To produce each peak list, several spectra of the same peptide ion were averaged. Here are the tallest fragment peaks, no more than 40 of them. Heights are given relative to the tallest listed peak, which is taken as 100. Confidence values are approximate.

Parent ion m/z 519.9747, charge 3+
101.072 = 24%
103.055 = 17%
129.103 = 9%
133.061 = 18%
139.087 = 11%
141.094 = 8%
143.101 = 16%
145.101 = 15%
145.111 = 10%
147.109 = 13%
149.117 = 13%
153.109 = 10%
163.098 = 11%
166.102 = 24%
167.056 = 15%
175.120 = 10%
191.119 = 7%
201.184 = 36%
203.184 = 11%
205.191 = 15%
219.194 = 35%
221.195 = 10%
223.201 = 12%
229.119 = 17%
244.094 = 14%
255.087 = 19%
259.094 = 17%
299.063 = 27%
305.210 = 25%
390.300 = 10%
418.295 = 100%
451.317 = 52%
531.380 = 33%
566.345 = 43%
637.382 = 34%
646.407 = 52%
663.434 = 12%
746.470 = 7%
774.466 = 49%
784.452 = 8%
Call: [+304.2054]-LLDQFADK[+304.2054] [firm]
PTMs: an iTRAQ 8-plex tag on the N-terminus and an iTRAQ 8-plex tag on K8
Elemental formula: C57[13C]14H116N16[15N]2O20
Calculated monoisotopic mass: 1556.9024 Da
Source protein: Probable pyruvate-flavodoxin oxidoreductase (ydbK, P52647)
Location: 900-907
Protein's organism: Escherichia coli
Fragment assignments:
101.072 = 24% "Q immonium"
103.055 = 17% "none"
129.103 = 9% "none"
133.061 = 18% "none"
139.087 = 11% "none"
141.094 = 8% "none"
143.101 = 16% "none"
145.101 = 15% "none"
145.111 = 10% "none"
147.109 = 13% "none"
149.117 = 13% "none"
153.109 = 10% "none"
163.098 = 11% "none"
166.102 = 24% "none"
167.056 = 15% "none"
175.120 = 10% "none"
191.119 = 7% "none"
201.184 = 36% "none"
203.184 = 11% "none"
205.191 = 15% "none"
219.194 = 35% "none"
221.195 = 10% "none"
223.201 = 12% "none"
229.119 = 17% "int. LD"
244.094 = 14% "int. DQ"
255.087 = 19% "none"
259.094 = 17% "none"
299.063 = 27% "none"
305.210 = 25% "cleaved tag"
390.300 = 10% "a1+"
418.295 = 100% "b1+"
451.317 = 52% "y1+"
531.380 = 33% "b2+"
566.345 = 43% "y2+"
637.382 = 34% "y3+"
646.407 = 52% "b3+"
663.434 = 12% "none"
746.470 = 7% "a4+"
774.466 = 49% "b4+"
784.452 = 8% "y4+"

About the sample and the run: Sample: Escherichia coli. How were the ions fragmented? By HCD.